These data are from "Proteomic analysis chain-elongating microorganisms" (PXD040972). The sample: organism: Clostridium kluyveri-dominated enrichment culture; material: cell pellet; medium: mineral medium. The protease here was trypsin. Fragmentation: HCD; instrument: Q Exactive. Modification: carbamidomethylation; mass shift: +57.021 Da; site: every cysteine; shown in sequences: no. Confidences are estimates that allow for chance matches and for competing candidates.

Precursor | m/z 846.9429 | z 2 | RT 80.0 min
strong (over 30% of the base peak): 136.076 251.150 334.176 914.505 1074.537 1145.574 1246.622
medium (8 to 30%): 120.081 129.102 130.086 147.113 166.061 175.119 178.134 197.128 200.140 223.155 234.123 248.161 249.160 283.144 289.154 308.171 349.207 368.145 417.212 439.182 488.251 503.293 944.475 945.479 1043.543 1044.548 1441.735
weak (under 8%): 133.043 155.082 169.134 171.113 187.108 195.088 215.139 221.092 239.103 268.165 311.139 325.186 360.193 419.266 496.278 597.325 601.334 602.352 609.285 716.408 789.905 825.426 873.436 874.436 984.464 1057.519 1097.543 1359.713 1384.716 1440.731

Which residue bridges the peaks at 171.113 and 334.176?
A residue mass of 163.063, that of tyrosine (Y), matches the observed gap of 163.063.

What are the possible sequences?
LGYLTACPTNVGTGLR, firm, 99%

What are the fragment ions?
imm C(cam) 133.043, imm Y 136.076, b2 171.113, y1 175.119, int(LT-18) 197.128, int(LT) 215.139, int(GY) 221.092, b3 334.176, y5 503.293, b6-18 601.334, y7 716.408, y9 914.505, y10-17 1057.519, y10 1074.537, y11 1145.574, y12 1246.622, y13 1359.713

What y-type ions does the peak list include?
y1, y5, y7, y9, y10, y11, y12 and y13.